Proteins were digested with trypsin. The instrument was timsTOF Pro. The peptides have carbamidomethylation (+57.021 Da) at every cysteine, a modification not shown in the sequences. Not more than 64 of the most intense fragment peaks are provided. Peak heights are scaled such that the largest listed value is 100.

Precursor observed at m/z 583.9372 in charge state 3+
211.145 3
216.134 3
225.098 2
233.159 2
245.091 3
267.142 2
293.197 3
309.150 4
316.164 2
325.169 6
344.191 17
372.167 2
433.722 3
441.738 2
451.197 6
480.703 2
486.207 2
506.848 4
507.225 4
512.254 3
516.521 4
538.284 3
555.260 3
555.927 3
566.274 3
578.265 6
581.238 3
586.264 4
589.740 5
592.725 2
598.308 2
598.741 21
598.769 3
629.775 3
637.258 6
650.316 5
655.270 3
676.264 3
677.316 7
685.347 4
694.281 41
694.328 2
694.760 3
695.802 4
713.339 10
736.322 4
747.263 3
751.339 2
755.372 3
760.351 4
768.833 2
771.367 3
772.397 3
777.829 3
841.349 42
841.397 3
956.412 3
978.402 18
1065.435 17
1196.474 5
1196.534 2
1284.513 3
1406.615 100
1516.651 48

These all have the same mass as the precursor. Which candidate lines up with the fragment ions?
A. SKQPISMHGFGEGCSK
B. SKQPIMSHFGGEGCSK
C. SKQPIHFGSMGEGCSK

It is B, SKQPIMSHFGGEGCSK.

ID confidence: 99%
Peak labels:
- internal-PI, 211.15
- b2, 216.13
- internal-SH, 225.10
- b3, 344.19
- internal-SHF, 372.17
- y4, 451.20
- y9-H2O^2, 480.70
- internal-PIMSH, 566.27
- prec-NH3^3, 578.27
- y11-H2O^2, 589.74
- y11^2, 598.74
- y6, 637.26
- b12^2, 650.32
- y7-H2O, 676.26
- y7, 694.28
- internal-PIMSHF, 713.34
- b7-NH3, 755.37
- b7, 772.40
- y8, 841.35
- y9, 978.40
- y10, 1065.44
- y11, 1196.47
- y13, 1406.62
- b14, 1516.65